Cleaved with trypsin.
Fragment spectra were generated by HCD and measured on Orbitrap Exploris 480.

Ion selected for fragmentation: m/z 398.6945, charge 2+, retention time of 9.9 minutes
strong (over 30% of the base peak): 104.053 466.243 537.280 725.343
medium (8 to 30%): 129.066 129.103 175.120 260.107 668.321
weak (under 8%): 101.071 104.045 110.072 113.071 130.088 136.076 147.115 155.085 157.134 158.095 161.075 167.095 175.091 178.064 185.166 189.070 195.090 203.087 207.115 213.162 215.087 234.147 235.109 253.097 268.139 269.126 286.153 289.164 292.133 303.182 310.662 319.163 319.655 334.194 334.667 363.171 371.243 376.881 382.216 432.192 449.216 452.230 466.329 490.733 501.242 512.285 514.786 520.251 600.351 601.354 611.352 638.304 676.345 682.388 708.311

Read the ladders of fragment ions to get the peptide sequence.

Precursor m/z 398.6945 at 2+ works out to 795.374 Da neutral mass.

Reading the y ions from the C-terminus, with water plus a proton (19.018) as the start:
y1 175.120: +156.102 = R
y2 303.182: +128.062 = Q
y3 466.243: +163.061 = Y
y4 537.280: +71.037 = A
y5 668.321: +131.041 = M
y6 725.343: +57.022 = G
Beyond the last y ion, up to the whole peptide (MH+): 71.04 = A

The b series goes from the N-terminus, and its starting value is a proton (1.007):
b? 129.066: +128.059 = tentatively Q, or A + G, order unknown
b? 260.107: +131.041 = M

With a calculated mass of 795.370 Da, AGMAYQR is the matched peptide.

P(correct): 99%
Annotated peaks: a2 at 101.07, imm M at 104.05, b2 at 129.07, imm Y at 136.08, y1-17 at 158.10, int GM-28 at 161.08, int MA-28 at 175.09, y1 at 175.12, int GM at 189.07, int MA at 203.09, int AY-28 at 207.12, int AY at 235.11, b3 at 260.11, y2-17 at 286.15, y2 at 303.18, y5(2+) at 334.67, int AYQ at 363.17, y3-17 at 449.22, y3 at 466.24, y4-17 at 520.25, y4 at 537.28, y5 at 668.32, y6-17 at 708.31, y6 at 725.34